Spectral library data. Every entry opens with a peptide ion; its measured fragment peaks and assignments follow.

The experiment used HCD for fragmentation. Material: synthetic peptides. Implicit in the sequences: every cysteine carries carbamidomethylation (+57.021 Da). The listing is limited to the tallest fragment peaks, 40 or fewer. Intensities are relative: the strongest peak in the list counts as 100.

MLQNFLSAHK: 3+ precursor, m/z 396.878
104.053	16	immonium M
110.071	11	immonium H
120.081	54	immonium F
129.102	30	y1-H2O
136.076	21	?
147.113	14	y1
172.115	13	?
217.137	57	a2
221.624	10	y4++
242.149	14	int(LQ)
243.109	11	int(QN)
245.132	12	b2
249.160	26	?
266.161	11	y2-H2O
277.155	12	?
284.172	19	y2
296.135	16	int(SAH)
352.205	12	?
355.208	11	y3
372.553	12	?
373.190	10	b3
378.557	91	?
416.261	17	?
424.229	10	y4-H2O
442.240	100	y4
455.233	8	?
463.745	32	y8-H2O++
464.238	36	y8-NH3++
472.750	12	y8++
475.289	8	?
487.233	31	b4
515.330	39	?
529.292	37	y9++
537.307	9	?
555.324	38	y5
567.331	78	?
634.302	20	b5
702.393	11	y6
816.434	26	y7
821.475	37	?
Match probability: 0.99

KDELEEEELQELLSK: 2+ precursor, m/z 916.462
129.102	67	y1-H2O
130.086	11	y1-NH3
147.113	27	y1
216.134	19	a2
226.119	19	b2-H2O
234.145	100	y2
243.134	13	int(EL)
244.129	33	b2
245.077	10	int(DE)
258.109	19	int(QE)
347.229	55	y3
355.162	23	b3-H2O
358.161	10	int(DEL)
371.192	21	int(ELQ)
373.172	23	b3
458.262	16	a4
460.313	39	y4
484.204	13	?
486.257	21	b4
589.356	29	y5
615.298	26	b5
622.289	14	b10++
686.810	26	b11++
717.415	20	y6
744.342	17	b6
830.500	21	y7
873.384	18	b7
907.459	20	prec-H2O++
959.543	20	y8
1002.427	37	b8
1088.584	22	y9
1115.510	32	b9
1217.627	32	y10
1243.573	19	b10
1244.552	10	?
1346.671	31	y11
1372.612	36	b11
1459.751	13	y12
1485.700	23	b12
1703.825	13	y14
Match probability: 0.99

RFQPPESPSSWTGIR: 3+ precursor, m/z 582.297
129.103	6	?
157.097	10	int(SP-CO)
159.092	10	immonium W
169.134	8	?
175.119	10	y1
185.092	11	int(SP)
187.144	10	?
197.129	7	?
215.139	10	?
216.622	5	b3++
229.118	6	?
254.113	5	?
265.148	11	b4++
304.177	6	b2
324.156	10	int(PPE)
336.155	5	?
345.224	15	y3
393.177	5	?
404.242	10	a3
411.187	9	int(PPES)
432.236	100	b3
446.272	31	y4
452.238	29	y8++
495.752	5	y9++
529.288	5	b4
632.352	25	y5
657.327	11	y12++
719.384	36	y6
727.390	12	a6
755.384	48	b6
788.406	5	y7-H2O
806.416	45	y7
814.421	14	a7
816.403	7	?
824.404	13	b7-H2O
842.416	40	b7
885.461	7	y8-H2O
903.469	40	y8
966.500	5	?
990.501	13	y9
Match probability: 0.99

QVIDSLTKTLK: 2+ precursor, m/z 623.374
129.102	1	y1-H2O
147.113	1	y1
200.139	4	a2
228.134	5	b2
341.219	1	b3
361.245	1	y3
509.812	2	y9++
605.372	2	?
605.858	2	?
614.370	67	prec-H2O++
614.863	100	prec-NH3++
790.505	2	y7
812.379	1	?
905.530	4	y8
927.403	1	?
1018.615	9	y9
Match probability: 0.99